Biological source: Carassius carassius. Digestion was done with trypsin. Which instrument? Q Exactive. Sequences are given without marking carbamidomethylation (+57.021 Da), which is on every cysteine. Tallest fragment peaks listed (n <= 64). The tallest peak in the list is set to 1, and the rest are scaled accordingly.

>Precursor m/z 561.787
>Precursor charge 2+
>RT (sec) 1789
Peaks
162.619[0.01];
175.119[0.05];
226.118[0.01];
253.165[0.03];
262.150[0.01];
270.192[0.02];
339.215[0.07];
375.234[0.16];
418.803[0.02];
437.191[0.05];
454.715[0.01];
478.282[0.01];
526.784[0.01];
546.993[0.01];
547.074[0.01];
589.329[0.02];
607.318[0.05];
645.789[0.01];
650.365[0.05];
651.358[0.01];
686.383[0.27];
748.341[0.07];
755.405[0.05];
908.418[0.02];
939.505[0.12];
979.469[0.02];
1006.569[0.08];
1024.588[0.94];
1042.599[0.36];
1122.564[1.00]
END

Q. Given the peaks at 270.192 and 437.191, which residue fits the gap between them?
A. A gap of 166.999 fits serine (S) with phosphorylation, residue mass 166.998.

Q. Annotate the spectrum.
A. y1 +R 175.119, y2 +S 262.150, y3 +L 375.234, y5 +VD 589.329, y6 +P 686.383, b2 +LR 270.192, b3 +S[+79.9663] 437.191, b6 +PVD 748.341, y7-H3PO4 755.405, b2-NH3 253.165, b3-H3PO4 339.215, b6-H3PO4 650.365, prec 1122.564

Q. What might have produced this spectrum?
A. LRS[+79.9663]PVDLSR (confidence 99%)

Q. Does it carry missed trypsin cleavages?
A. 1, located after R2.

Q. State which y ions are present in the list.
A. y1, y2, y3, y5 and y6.